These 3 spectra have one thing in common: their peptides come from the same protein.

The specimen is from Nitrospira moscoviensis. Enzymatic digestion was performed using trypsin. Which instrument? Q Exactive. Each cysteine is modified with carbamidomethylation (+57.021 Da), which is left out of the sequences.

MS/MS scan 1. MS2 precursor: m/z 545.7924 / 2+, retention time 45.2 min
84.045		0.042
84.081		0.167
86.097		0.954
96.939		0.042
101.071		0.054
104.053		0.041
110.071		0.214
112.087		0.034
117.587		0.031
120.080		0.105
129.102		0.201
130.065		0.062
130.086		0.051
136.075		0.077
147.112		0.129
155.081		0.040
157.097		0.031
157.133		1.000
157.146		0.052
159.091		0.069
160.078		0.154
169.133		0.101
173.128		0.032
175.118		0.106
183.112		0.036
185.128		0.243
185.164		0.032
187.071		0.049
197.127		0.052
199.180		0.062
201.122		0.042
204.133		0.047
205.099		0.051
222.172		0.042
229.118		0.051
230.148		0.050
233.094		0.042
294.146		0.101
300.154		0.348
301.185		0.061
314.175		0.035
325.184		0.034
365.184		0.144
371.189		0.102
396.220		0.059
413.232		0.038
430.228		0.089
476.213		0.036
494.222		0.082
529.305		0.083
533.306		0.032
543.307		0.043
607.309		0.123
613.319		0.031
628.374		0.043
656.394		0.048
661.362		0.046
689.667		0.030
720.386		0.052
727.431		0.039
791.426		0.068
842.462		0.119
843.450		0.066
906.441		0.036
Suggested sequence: AIDALIEAM[Oxidation]K
Probability correct: 0.99
Fragment annotation: y1 (147.112), y2 (294.146), y3 (365.184), y4 (494.222), y5 (607.309), y6 (720.386), y7 (791.426), y7^2+ (396.220), y8 (906.441), b2 (185.128), b3 (300.154), b4 (371.189), y1-H2O (129.102), y1-NH3 (130.086), y2-CH4SO (230.148), y3-CH4SO (301.185), y4-CH4SO (430.228), y4-H2O (476.213), y5-CH4SO (543.307), y6-CH4SO (656.394), y7-CH4SO (727.431), y8-CH4SO (842.462), a2 (157.133), int(DA) (187.071), int(ID-CO) (201.122), int(ID) (229.118), imm E-H2O (84.045), imm K-NH3 (84.081), imm L/I (86.097), imm M (104.053)

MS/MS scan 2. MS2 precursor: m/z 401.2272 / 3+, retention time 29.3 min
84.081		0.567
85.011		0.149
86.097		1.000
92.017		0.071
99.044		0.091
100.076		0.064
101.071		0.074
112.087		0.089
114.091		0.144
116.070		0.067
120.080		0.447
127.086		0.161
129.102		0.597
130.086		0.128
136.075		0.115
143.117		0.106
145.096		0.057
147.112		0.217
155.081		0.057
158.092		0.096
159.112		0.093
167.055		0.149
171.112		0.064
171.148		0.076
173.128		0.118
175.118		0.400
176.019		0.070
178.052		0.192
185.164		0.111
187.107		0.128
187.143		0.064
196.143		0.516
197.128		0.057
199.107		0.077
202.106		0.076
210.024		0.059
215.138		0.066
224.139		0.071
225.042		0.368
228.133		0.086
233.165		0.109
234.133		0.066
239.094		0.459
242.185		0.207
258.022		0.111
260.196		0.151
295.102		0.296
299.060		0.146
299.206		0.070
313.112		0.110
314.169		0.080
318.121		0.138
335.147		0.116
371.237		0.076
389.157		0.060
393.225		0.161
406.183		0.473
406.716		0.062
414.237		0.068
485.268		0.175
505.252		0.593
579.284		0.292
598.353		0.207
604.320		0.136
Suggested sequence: KAVDALVVACR
Probability correct: 0.99
Fragment annotation: y1 (175.118), y2 (335.147), y3 (406.183), y4 (505.252), y5 (604.320), b3 (299.206), b5 (485.268), b6 (598.353), y1-NH3 (158.092), y2-NH3 (318.121), y3-NH3 (389.157), b4-NH3^2+ (199.107), b5-H2O^2+ (234.133), imm K-NH3 (84.081), imm L/I (86.097), imm R-NH3 (112.087)

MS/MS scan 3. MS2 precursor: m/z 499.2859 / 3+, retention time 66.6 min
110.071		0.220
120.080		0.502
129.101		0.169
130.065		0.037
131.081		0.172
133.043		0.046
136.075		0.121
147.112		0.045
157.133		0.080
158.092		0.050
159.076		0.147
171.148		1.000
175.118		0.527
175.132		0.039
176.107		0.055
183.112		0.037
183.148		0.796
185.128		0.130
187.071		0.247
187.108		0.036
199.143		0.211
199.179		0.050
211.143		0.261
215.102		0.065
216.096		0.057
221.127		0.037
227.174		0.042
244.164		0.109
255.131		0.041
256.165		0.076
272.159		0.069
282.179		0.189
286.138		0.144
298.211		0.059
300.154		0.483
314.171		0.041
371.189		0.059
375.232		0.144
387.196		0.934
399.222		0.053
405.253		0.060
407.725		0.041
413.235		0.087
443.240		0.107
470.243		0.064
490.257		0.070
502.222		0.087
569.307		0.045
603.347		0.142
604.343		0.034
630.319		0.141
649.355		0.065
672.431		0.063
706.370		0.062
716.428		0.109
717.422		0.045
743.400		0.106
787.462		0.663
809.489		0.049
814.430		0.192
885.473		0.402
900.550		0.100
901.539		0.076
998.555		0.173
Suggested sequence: VVDALIAALKDPDR
Probability correct: 0.99
Fragment annotation: y1 (175.118), y3 (387.196), y4 (502.222), y5 (630.319), y6 (743.400), y7 (814.430), y7^2+ (407.725), y8 (885.473), y8^2+ (443.240), y9 (998.555), y12^2+ (649.355), b2 (199.143), b3 (314.171), y1-NH3 (158.092), a2 (171.148), int(IAA) (256.165), int(VDA) (286.138), int(ALI) (298.211), int(DAL) (300.154), int(VDAL) (399.222), int(DALI) (413.235)

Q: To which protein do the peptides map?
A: HEAT repeat domain-containing protein (NITMOv2_4500, A0A0K2GJ22).

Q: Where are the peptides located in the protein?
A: KAVDALVVACR (126-136), VVDALIAALKDPDR (230-243), AIDALIEAMK (261-270).

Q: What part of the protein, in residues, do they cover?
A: Coverage by residue: 35 of 454 (8%).